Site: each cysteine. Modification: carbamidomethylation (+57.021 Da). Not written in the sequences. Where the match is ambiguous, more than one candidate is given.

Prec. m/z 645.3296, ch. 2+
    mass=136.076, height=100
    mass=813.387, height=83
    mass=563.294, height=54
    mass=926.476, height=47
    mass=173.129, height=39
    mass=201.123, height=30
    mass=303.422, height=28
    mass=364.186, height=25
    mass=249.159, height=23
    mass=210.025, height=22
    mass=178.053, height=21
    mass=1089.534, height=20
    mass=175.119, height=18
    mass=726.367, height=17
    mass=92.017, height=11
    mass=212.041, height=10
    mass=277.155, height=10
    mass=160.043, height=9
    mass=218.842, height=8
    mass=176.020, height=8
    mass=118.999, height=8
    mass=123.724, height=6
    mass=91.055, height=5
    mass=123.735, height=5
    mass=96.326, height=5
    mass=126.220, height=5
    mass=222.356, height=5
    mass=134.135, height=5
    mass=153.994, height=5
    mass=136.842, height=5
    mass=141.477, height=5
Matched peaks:
immonium Y 136.076
a(2) 173.129
y(1) 175.119
b(2) 201.123
int LY-CO 249.159
int LY 277.155
b(3) 364.186
y(5) 563.294
y(7) 813.387
y(8) 926.476
y(9) 1089.534
Proposed sequence: SLYLSYPGYAR (almost certain, 99%)
Modifications: none | Elemental formula: C61H88N14O17 | Mass error: -0.4 ppm | Share of listed intensity explained: 70% | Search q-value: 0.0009 | Source protein: Exosome complex component 10 homolog (Dvir\GJ23053, B4M173) | Residues: 62-72 | Stretches of unproven order: S1-L2, S5-Y6, P7-A10

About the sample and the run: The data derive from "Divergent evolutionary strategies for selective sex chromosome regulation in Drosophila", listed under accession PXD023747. This sample is of Drosophila virilis origin. Sample conditions: treatment: FLAG-only control pull-down; extract: anti-FLAG affinity purification, on-bead tryptic digest. Cleavage enzyme: trypsin. The spectra come from Q Exactive HF, and fragmentation was by HCD.